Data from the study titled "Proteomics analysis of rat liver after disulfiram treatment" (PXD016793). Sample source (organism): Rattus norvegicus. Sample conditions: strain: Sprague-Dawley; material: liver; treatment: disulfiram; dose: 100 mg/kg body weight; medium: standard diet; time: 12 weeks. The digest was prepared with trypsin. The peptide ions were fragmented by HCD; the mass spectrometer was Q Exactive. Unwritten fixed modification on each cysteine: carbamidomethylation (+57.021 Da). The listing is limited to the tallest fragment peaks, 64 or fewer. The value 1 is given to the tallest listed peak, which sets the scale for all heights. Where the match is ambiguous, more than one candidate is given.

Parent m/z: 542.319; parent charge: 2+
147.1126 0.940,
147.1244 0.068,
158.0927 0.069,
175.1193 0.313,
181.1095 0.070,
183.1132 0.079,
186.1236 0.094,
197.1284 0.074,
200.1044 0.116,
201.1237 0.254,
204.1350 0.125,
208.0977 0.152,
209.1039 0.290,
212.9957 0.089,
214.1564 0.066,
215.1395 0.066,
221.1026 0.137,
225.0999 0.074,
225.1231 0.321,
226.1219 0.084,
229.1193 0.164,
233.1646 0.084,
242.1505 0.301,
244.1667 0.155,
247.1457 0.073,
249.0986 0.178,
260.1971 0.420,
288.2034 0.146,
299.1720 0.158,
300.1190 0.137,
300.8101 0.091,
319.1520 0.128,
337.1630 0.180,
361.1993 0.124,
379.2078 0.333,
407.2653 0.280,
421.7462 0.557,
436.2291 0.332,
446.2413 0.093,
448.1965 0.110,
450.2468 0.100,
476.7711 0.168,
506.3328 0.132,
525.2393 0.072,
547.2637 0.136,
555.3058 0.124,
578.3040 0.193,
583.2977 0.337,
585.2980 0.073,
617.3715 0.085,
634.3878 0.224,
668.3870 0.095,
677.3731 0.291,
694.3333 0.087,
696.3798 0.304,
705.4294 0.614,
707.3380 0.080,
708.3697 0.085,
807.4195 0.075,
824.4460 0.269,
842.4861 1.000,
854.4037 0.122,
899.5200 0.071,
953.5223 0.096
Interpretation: LQHAQVFLK
ID confidence: 99%
Modifications: none; Elemental formula: C51H82N14O12; Calculated monoisotopic mass: 1082.6237 Da; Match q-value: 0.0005; From protein: Cystathionine gamma-lyase (Cth, P18757); Position in protein: 321-329; Taxon: Rattus norvegicus; Neutral mass: 1082.623 Da; Cleavage: one end was not made by the enzyme; Order not fixed by the main ion series: L1-Q2
Matched peaks: 147.1126 y1+ | 260.1971 y2+ | 407.2653 y3+ | 506.3328 y4+ | 634.3878 y5+ | 705.4294 y6+ | 842.4861 y7+ | 421.7462 y7++ | 242.1505 b2+ | 379.2078 b3+ | 450.2468 b4+ | 578.3040 b5+ | 677.3731 b6+ | 824.4460 b7+ | 617.3715 y5-NH3+ | 953.5223 y8-NH3+ | 225.1231 b2-NH3+ | 361.1993 b3-H2O+ | 807.4195 b7-NH3+ | 214.1564 a2+ | 181.1095 internal-HA-CO | 200.1044 internal-AQ | 209.1039 internal-HA | 247.1457 internal-VF | 299.1720 internal-AQV | 337.1630 internal-QHA | 436.2291 internal-HAQV | 446.2413 internal-AQVF